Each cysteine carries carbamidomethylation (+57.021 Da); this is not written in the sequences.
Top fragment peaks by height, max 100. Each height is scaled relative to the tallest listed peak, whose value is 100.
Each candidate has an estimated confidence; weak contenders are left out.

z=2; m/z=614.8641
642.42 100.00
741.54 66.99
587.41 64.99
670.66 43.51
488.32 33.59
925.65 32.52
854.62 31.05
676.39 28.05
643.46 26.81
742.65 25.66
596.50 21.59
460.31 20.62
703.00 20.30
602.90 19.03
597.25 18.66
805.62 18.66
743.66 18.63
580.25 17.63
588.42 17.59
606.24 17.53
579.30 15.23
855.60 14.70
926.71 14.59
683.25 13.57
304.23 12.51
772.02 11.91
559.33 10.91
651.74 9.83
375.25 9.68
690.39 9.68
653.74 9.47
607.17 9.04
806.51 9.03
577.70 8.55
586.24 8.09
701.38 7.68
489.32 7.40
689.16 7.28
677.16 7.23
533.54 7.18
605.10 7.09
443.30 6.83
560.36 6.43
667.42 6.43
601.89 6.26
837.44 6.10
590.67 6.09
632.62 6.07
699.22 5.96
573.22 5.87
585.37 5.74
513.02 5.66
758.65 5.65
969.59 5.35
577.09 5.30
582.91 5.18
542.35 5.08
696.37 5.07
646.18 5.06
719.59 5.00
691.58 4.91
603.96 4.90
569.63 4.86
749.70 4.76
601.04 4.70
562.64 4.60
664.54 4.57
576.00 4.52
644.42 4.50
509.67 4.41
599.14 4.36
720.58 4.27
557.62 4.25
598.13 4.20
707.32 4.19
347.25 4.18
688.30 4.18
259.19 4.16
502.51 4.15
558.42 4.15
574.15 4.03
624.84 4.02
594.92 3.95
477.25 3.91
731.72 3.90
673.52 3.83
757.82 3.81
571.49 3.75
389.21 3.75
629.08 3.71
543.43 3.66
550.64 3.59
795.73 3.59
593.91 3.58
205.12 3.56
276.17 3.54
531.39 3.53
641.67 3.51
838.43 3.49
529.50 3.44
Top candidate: FGVALVPEGVLK
ID confidence: 99%
Could also be: nothing close
Elemental formula: C59H97N13O15
Monoisotopic mass: 1227.7227 Da
Share of listed intensity explained: 46%
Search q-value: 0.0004
Order taken from the database: F1-G2, P7-V10, L11-K12
Explained peaks:
642.42: y6
741.54: y7
587.41: b6
488.32: b5
925.65: y9
854.62: y8
643.46: y6 13C
742.65: y7 13C
460.31: a5
588.42: b6 13C
606.24: parent-H2O(2+)
855.60: y8 13C
926.71: y9 13C
304.23: b3
375.25: b4
489.32: b5 13C
969.59: b10
347.25: a4
205.12: b2
276.17: a3

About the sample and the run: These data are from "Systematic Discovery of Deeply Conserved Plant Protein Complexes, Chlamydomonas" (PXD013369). Sample from Chlamydomonas reinhardtii. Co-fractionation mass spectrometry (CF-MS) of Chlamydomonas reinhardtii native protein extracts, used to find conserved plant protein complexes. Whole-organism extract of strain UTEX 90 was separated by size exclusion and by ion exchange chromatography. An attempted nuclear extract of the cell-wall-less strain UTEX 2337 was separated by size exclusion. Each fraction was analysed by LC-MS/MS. Cleavage enzyme: trypsin. MS2 resolution: low (0.5 m/z tolerance).